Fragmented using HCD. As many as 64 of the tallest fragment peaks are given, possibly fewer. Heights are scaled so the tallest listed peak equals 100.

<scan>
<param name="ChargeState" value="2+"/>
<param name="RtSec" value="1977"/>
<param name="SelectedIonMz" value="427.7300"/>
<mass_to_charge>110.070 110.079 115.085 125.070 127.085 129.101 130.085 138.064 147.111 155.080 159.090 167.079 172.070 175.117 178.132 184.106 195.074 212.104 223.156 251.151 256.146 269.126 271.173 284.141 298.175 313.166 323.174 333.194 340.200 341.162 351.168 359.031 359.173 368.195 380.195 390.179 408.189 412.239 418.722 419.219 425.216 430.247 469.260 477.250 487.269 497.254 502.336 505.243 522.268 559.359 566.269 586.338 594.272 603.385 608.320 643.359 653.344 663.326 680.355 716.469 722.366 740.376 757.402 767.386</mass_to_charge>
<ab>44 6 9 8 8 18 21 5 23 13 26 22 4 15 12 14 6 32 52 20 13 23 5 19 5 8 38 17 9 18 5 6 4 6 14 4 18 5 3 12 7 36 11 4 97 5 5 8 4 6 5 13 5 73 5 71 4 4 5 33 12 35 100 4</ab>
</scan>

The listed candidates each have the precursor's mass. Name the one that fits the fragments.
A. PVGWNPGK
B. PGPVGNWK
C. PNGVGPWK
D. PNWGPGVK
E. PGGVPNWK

The answer is C. Matched b and y ions per candidate: 2 for A, 5 for B, 12 for C, 4 for D and 7 for E.

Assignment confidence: high
Marked peaks:
- y7, 757.402
- y4, 487.269
- y6, 643.359
- y3, 430.247
- y7-NH3, 740.376
- b2, 212.104
- immonium W, 159.090
- y1, 147.111
- b3, 269.126
- y1-NH3, 130.085
- int(PW), 284.141
- b5-NH3, 408.189
- int(GPW), 341.162
- y2, 333.194
- a2, 184.106
- y5, 586.338
- int(PW-CO), 256.146
- parent-NH3++, 419.219
- y4-H2O, 469.260
- a4, 340.200
- b6-NH3, 505.243
- b5, 425.216
- b2-NH3, 195.074
- b4, 368.195
- y3-H2O, 412.239
- b4-NH3, 351.168
- b6, 522.268
- parent-H2O++, 418.722